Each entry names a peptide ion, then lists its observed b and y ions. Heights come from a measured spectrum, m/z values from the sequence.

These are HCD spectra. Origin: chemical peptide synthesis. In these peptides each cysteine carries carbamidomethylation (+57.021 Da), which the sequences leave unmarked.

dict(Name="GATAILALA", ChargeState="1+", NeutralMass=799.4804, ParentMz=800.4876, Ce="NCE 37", mass=[129.0659, 203.1390, 230.1135, 274.1761, 301.1506, 414.2347, 527.3188, 598.3559], height=[43, 128, 442, 14, 999, 585, 157, 100], assignment=["b_2", "y_2", "b_3", "y_3", "b_4", "b_5", "b_6", "b_7"])

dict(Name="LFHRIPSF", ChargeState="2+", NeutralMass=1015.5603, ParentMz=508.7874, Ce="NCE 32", mass=[166.0863, 253.1183, 277.6635, 334.2056, 350.1711, 378.7112, 382.7319, 398.2187, 426.2480, 452.2454, 463.2551, 554.3198, 619.3562, 667.4039, 756.4152, 903.4835], height=[300, 70, 30, 30, 230, 839, 30, 70, 40, 350, 50, 390, 250, 190, 999, 180], assignment=["y_1", "y_2", "b_4++", "b_5++", "y_3", "y_6++", "b_6++", "b_3", "b_7++", "y_7++", "y_4", "b_4", "y_5", "b_5", "y_6", "y_7"])

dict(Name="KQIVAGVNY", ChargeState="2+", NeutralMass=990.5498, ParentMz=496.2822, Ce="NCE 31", mass=[182.0812, 257.1608, 270.6788, 296.1241, 348.7238, 370.2449, 395.1925, 469.3133, 523.2511, 540.3504, 597.3719, 696.4403, 810.4832], height=[999, 71, 24, 611, 106, 212, 24, 270, 24, 247, 940, 646, 282], assignment=["y_1", "b_2", "b_5++", "y_2", "b_7++", "b_3", "y_3", "b_4", "y_5", "b_5", "b_6", "b_7", "b_8"])

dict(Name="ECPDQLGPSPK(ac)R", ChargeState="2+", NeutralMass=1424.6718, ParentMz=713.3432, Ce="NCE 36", mass=[175.1190, 290.0805, 345.2245, 442.2773, 568.8066, 626.3621, 683.3835, 796.4676, 924.5261, 1039.5531, 1136.6058], height=[100, 120, 10, 140, 40, 330, 999, 340, 160, 110, 490], assignment=["y_1", "b_2", "y_2", "y_3", "y_10++", "y_5", "y_6", "y_7", "y_8", "y_9", "y_10"])

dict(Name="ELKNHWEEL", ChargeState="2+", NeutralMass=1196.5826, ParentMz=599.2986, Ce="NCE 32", mass=[132.1019, 243.1339, 261.1445, 311.6690, 371.2289, 390.1871, 404.7086, 469.2299, 478.2352, 485.2718, 533.7513, 534.7773, 622.3307, 713.3253, 808.4100, 827.3682, 937.4526, 955.4632, 1066.4952, 1068.5472], height=[420, 999, 90, 10, 10, 40, 80, 280, 130, 60, 240, 130, 350, 120, 170, 130, 250, 280, 60, 20], assignment=["y_1", "b_2", "y_2", "b_5++", "b_3", "y_3", "b_6++", "b_7++", "y_7++", "b_4", "b_8++", "y_8++", "b_5", "y_5", "b_6", "y_6", "b_7", "y_7", "b_8", "y_8"])

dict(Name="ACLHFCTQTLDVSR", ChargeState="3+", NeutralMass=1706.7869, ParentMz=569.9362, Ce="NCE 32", mass=[175.1190, 232.0750, 262.1510, 295.1689, 361.2194, 395.1622, 445.6860, 476.2463, 482.2180, 540.2611, 560.2391, 589.3304, 629.2864, 682.3248, 690.3781, 789.3171, 818.4366, 890.3647, 919.4843, 1018.4233, 1079.5150, 1119.4711, 1226.5834], height=[140, 180, 130, 10, 490, 30, 40, 999, 140, 50, 40, 569, 150, 10, 739, 140, 60, 100, 30, 50, 30, 10, 10], assignment=["y_1", "b_2", "y_2", "y_5++", "y_3", "b_6++", "b_7++", "y_4", "b_4", "y_9++", "b_9++", "y_5", "b_5", "y_11++", "y_6", "b_6", "y_7", "b_7", "y_8", "b_8", "y_9", "b_9", "y_10"])

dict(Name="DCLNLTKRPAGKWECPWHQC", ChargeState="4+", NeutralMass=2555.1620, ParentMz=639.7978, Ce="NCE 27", mass=[179.0485, 276.0649, 307.1071, 364.1527, 389.1489, 444.1660, 501.2635, 610.6310, 647.6384, 677.8666, 685.3331, 723.3474, 727.2980, 750.6947, 761.0421, 778.3321, 793.3809, 814.3856, 835.4276, 887.3287, 970.9540, 1057.0089], height=[531, 531, 156, 31, 62, 94, 94, 94, 156, 31, 187, 718, 187, 312, 999, 94, 125, 31, 62, 31, 31, 31], assignment=["y_1", "b_2", "y_2", "y_5++", "b_3", "y_3", "b_8++", "b_15+++", "y_15+++", "b_12++", "y_16+++", "y_17+++", "y_5", "b_18+++", "y_18+++", "y_12++", "b_19+++", "y_19+++", "b_14++", "y_6", "y_15++", "b_17++"])